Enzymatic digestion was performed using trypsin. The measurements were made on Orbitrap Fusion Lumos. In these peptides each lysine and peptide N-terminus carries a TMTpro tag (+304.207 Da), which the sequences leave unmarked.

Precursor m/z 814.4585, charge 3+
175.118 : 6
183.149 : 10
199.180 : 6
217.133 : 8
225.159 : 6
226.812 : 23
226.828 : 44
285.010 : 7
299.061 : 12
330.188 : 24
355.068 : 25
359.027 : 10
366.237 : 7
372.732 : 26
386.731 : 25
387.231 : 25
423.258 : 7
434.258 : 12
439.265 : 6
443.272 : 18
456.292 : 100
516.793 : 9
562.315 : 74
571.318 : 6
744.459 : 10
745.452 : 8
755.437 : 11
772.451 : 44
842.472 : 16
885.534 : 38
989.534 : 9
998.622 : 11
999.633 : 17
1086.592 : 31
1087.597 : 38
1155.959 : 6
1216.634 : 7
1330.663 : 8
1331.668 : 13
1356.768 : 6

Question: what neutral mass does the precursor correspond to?
2440.354 Da [(m/z − 1.00728) × 3].

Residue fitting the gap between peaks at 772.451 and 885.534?
The spacing of 113.083 matches leucine or isoleucine (L/I), whose residue mass is 113.084.

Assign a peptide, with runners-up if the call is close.
- EQPILLLDEPFSALDPALR | 99%

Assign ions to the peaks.
175.118 (y1+), 456.292 (y4+), 571.318 (y5+), 755.437 (y7+), 842.472 (y8+), 989.534 (y9+), 1086.592 (y10+), 1330.663 (y12+), 434.258 (b1+), 562.315 (b2+), 772.451 (b4+), 885.534 (b5+), 998.622 (b6+), 439.265 (y4-NH3+), 744.459 (a4+), 1087.597 (y10+ isotope)

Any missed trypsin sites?
None.

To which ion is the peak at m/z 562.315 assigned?
mz=562.315; ion=b2+; description=the first 2 residues (EQ), charge 1+